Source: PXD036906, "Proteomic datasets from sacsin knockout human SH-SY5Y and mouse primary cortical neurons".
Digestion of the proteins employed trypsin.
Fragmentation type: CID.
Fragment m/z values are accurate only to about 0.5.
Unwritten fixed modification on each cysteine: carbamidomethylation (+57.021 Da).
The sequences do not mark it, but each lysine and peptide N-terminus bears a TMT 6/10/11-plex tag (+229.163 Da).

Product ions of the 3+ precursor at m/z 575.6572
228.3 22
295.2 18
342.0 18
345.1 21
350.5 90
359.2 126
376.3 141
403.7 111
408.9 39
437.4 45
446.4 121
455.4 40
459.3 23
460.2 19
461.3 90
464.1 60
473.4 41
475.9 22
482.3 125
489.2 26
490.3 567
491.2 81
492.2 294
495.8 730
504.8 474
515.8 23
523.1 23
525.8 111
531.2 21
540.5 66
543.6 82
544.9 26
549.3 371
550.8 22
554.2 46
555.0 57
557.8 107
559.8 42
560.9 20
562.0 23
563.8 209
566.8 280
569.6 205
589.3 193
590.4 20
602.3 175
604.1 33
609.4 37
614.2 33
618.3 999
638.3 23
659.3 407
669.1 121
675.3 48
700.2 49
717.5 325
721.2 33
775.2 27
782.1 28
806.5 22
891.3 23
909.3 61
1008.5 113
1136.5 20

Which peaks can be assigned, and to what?
y1 +K at 376.3 | y2 +N at 490.3 | y3 +V at 589.3 | y4 +Q at 717.5 | y5++ +V at 408.9 | y6++ +T at 459.3 | y8++ +QS at 566.8 | b1 +D at 345.1 | b4 +TFQ at 721.2 | b6 +ST at 909.3 | b6++ at 455.4 | b7 +V at 1008.5 | b7++ at 504.8 | b8 +Q at 1136.5 | b9++ +V at 618.3 | b10++ +N at 675.3 | y8-H2O++ at 557.8 | b7-H2O++ at 495.8 | b8-H2O++ at 559.8 | b9-H2O++ at 609.4 | y1-NH3 or y4++ at 359.2 | b6-H2O++ or b2 at 446.4 | precursor-H2O+++ at 569.6 | y2 13C at 491.2 | y3 13C at 590.4

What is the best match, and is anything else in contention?
DTFQSTVQVNK (very strong, 99%)